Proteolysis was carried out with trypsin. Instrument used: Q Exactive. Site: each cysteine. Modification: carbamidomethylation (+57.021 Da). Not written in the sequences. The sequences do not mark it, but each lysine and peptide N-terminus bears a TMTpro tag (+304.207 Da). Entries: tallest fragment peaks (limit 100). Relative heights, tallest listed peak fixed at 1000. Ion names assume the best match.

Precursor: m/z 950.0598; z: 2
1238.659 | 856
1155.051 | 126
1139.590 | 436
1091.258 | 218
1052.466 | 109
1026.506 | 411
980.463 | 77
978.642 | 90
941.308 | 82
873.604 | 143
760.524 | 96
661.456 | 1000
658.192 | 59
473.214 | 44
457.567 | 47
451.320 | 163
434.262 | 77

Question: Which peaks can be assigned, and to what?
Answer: 451.320: y1 +K; 661.456: y3 +PL; 760.524: y4 +V; 873.604: y5 +L; 434.262: b1 +E; 1026.506: b6; 1139.590: b7 +L; 1238.659: b8 +V

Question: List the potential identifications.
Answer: ENLSYDLVPLK
P(correct): 0.99
Competing matches: none close